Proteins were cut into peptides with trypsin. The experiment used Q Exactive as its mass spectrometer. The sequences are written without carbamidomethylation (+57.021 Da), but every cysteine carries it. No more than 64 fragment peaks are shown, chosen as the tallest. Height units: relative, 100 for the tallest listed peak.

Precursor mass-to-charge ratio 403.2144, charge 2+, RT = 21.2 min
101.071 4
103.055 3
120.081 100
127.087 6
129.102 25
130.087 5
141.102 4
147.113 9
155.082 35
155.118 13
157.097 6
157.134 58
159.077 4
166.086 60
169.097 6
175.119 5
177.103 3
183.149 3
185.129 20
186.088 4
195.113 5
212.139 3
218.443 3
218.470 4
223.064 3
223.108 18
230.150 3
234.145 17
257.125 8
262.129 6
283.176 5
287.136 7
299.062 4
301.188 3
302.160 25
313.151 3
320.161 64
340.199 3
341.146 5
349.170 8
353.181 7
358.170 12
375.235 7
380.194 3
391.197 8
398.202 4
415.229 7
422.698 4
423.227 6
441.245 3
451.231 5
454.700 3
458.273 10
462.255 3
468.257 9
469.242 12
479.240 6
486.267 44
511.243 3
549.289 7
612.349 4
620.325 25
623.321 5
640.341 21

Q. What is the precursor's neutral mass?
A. Computed: 804.414 Da. Method: (m/z − 1.00728) × 2.

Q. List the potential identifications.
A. KTGQAPGF [99%]

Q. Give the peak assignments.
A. [(101.071, "imm Q"), (120.081, "imm F"), (127.087, "int. PG-CO"), (141.102, "int. AP-CO"), (155.082, "int. PG"), (159.077, "int. TG"), (166.086, "y1"), (169.097, "int. AP"), (186.088, "int. GQ"), (212.139, "b2-H2O"), (223.108, "y2"), (230.150, "b2"), (257.125, "int. GQA"), (287.136, "int. TGQ"), (320.161, "y3"), (358.170, "int. TGQA"), (391.197, "y4"), (398.202, "b4-NH3"), (415.229, "b4"), (458.273, "a5"), (468.257, "b5-H2O"), (469.242, "b5-NH3"), (486.267, "b5"), (612.349, "a7"), (623.321, "b7-NH3"), (640.341, "b7")]

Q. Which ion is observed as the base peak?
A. m/z 120.081 corresponds to imm F, i.e. the immonium ion of phenylalanine.

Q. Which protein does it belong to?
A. Cytochrome c (CYCS, P62894, Bos taurus), residues 40 to 47 (other genes whose proteins hold it: 1).

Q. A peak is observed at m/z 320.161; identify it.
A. It is y3 at m/z 320.161: the last 3 residues (PGF), charge 1+.

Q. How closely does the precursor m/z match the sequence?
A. m/z calculated: 403.2138. Resulting error: +1.5 ppm.